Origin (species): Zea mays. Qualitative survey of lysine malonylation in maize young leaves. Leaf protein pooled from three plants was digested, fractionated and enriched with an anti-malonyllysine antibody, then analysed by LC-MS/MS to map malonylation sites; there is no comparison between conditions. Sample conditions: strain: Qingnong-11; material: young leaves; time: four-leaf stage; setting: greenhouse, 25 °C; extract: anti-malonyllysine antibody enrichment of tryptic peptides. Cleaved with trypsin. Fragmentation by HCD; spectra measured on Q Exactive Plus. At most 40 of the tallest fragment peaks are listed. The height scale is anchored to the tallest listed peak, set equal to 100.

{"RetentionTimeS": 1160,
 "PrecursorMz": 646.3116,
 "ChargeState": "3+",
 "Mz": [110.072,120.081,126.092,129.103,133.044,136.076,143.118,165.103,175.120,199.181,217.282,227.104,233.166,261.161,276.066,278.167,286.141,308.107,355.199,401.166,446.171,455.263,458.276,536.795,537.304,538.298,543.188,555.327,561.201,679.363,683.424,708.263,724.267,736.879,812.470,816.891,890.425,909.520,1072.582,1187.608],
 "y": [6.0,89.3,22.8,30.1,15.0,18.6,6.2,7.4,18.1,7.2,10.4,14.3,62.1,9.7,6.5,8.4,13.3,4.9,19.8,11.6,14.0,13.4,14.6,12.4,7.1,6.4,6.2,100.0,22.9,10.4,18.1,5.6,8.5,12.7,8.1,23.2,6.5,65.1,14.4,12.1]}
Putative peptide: LFC[Carbamidomethyl]DK[Malonyl]DYPEKPPSVR 0.99
Chemical formula: C86H129N21O28S; Precursor error: +4.8 ppm; Bond coverage: 9 of 14; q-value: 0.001; Precursor neutral mass: 1935.913 Da; Residues the ladder does not order: L1-F2, C3-K5, P12-V14
Identified fragments: 555.327 y5, 120.081 immonium F, 909.520 y8, 233.166 a2, 355.199 PEK internal, 136.076 immonium Y, 175.120 y1, 683.424 y6, 133.044 immonium C(cam), 458.276 y4, 1072.582 y9, 227.104 PE internal, 455.263 y8++, 536.795 y9++, 1187.608 y10, 261.161 b2, 278.167 y5++, 812.470 y7, 537.304 y9++ 13C, 276.066 C[Carbamidomethyl]D internal, 538.298 y5-NH3, 308.107 FC[Carbamidomethyl] internal